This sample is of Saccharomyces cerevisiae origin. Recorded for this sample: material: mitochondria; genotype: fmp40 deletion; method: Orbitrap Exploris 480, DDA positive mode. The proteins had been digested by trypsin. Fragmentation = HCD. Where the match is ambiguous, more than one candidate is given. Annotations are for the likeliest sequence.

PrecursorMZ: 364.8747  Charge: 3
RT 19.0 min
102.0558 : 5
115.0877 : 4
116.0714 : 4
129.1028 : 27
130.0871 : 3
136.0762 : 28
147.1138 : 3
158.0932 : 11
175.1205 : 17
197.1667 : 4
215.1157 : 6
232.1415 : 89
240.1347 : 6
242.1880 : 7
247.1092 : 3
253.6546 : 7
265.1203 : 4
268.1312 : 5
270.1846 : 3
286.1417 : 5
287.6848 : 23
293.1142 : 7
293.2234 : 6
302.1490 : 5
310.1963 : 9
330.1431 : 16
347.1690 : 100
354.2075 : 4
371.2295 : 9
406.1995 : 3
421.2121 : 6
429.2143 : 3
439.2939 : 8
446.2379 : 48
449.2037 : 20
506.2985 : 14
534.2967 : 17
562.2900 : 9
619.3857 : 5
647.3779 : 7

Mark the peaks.
| m/z | ion |
|---|---|
| 175.12 | y1+ +R |
| 232.14 | y2+ +G |
| 347.17 | y3+ +N[Deamidated] |
| 446.24 | y4+ +V |
| 242.19 | b2+ +IK |
| 371.23 | b3+ +E |
| 534.30 | b4+ +Y |
| 647.38 | b5+ +I |
| 158.09 | y1-NH3+ |
| 215.12 | y2-NH3+ |
| 330.14 | y3-NH3+ |
| 429.21 | y4-NH3+ |
| 354.21 | b3-NH3+ |
| 506.30 | a4+ |
| 619.39 | a5+ |
| 265.12 | int. EY-CO |
| 293.11 | int. EY |
| 406.20 | int. EYI |
| 421.21 | int. KEY |
| 102.06 | immonium E |
| 136.08 | immonium Y |

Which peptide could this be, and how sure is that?
IKEYIVN[Deamidated]GR
Estimated confidence: 0.98

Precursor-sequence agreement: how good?
The m/z should be 364.8731 in theory, so the error is +4.3 ppm.